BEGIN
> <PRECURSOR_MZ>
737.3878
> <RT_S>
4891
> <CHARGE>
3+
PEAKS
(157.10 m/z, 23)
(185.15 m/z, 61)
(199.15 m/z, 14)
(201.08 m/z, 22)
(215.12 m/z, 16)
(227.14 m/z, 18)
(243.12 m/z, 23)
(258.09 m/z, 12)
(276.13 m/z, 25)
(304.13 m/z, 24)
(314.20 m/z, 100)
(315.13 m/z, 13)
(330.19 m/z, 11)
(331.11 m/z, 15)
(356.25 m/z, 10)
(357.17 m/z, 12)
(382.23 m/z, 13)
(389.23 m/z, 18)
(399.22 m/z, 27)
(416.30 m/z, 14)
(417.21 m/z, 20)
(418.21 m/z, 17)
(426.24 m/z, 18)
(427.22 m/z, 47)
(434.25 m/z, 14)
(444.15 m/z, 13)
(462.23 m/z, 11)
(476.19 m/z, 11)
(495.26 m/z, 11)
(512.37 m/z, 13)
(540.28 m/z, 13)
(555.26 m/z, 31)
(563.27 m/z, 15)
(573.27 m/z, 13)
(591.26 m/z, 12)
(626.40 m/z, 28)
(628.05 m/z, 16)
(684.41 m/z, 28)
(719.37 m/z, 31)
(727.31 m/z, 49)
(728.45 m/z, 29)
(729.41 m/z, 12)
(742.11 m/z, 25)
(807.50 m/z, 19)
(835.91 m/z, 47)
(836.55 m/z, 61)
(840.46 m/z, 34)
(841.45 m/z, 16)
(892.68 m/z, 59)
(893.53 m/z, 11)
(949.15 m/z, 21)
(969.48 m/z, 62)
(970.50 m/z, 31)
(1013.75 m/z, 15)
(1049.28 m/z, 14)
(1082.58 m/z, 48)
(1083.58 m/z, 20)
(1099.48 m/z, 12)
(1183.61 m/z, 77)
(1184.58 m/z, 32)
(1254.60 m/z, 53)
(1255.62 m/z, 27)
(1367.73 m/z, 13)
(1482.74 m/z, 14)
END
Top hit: IAELLGMDLATLEITAHNER - 0.99
Formula: C95H160N26O32S; Precursor error: +0.1 ppm; Cleavages seen: 18 of 19; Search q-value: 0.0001; Protein: Ryanodine receptor 1 (RYR1, P21817); Position in protein: 4738-4757; Organism: Homo sapiens
Ions assigned: {"a2 or y1-H2O": 157.10, "b2": 185.15, "y2": 304.13, "b3": 314.20, "a4": 399.22, "y3": 418.21, "b4": 427.22, "y13^3": 495.26, "a5": 512.37, "b5": 540.28, "y4": 555.26, "y5": 626.40, "y11^2": 628.05, "y12^2": 684.41, "y6": 727.31, "y13^2": 742.11, "y14^2": 807.50, "y15^2": 835.91, "y7": 840.46, "y7 13C": 841.45, "y16^2": 892.68, "y17^2": 949.15, "y8": 969.48, "y8 13C": 970.50, "y18^2": 1013.75, "y19^2": 1049.28, "y9": 1082.58, "y9 13C": 1083.58, "y10": 1183.61, "y10 13C": 1184.58, "y11": 1254.60, "y11 13C": 1255.62, "y12": 1367.73, "y13": 1482.74}

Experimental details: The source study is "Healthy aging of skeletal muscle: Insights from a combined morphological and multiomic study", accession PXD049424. The sample was taken from Homo sapiens. Recorded for this sample: material: skeletal muscle biopsy; clinical group: healthy (no neuromuscular disorder); extract: whole tissue protein lysate, tryptic digest. The digesting enzyme was trypsin. Mass spectrometer: Orbitrap Fusion Lumos. Fragmentation method: HCD. The fragment scans are low resolution (about ±0.5 m/z).